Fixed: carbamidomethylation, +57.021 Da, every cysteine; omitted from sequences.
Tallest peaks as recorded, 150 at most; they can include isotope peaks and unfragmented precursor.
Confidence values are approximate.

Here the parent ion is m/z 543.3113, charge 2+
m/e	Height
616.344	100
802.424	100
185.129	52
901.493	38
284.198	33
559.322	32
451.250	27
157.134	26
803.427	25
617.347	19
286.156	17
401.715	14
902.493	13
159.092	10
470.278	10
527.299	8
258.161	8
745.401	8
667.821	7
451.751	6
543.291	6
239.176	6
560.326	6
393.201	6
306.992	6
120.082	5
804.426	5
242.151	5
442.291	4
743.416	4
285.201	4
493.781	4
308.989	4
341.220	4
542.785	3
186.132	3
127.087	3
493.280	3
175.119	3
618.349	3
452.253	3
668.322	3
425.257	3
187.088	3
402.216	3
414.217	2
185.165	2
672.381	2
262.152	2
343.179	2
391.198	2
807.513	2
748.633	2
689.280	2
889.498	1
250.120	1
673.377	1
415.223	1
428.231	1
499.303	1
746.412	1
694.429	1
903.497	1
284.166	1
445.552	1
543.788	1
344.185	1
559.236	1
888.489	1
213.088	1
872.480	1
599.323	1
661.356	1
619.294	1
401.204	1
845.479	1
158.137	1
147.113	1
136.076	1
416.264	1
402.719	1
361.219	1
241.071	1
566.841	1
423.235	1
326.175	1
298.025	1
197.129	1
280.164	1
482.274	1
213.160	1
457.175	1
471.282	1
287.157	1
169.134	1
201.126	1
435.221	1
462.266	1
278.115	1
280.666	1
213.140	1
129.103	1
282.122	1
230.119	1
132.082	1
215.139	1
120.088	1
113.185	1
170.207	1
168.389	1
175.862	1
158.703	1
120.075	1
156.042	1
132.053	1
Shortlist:
  AIVWGPTVSR (confidence 99%)
Mods: none | Calculated mass: 1084.6029 Da | Matched intensity: 82% | Protein match: PILR alpha-associated neural protein (PIANP, Q8IYJ0) | Location: 105-114 | Species: Homo sapiens | Neutral mass: 1084.608 Da | Order not shown by the fragments: A1-I2
Fragment assignments: 157.134 a2 | 158.137 a2 isotope | 159.092 Imm-W | 175.119 y1 | 185.129 b2 | 185.165 int(IV-CO) | 186.132 b2 isotope | 201.126 int(TV) | 213.160 int(IV) | 258.161 int(VW-CO) | 262.152 y2 | 280.164 y5 2+ | 284.198 b3 | 285.201 b3 isotope | 286.156 int(VW) | 287.157 int(VW) isotope | 343.179 int(VWG) | 344.185 int(VWG) isotope | 361.219 y3 | 393.201 y7-NH3 2+ | 401.715 y7 2+ | 402.216 y7 2+ isotope | 402.719 y7 2+ 2nd isotope | 451.250 y8 2+ | 451.751 y8 2+ isotope | 452.253 y8 2+ 2nd isotope | 462.266 y4 | 470.278 b4 | 471.282 b4 isotope | 499.303 a5 | 527.299 b5 | 559.322 y5 | 560.326 y5 isotope | 616.344 y6 | 617.347 y6 isotope | 618.349 y6 2nd isotope | 802.424 y7 | 803.427 y7 isotope | 804.426 y7 2nd isotope | 901.493 y8 | 902.493 y8 isotope | 903.497 y8 2nd isotope

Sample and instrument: Species of origin: Homo sapiens. Fragmentation: HCD.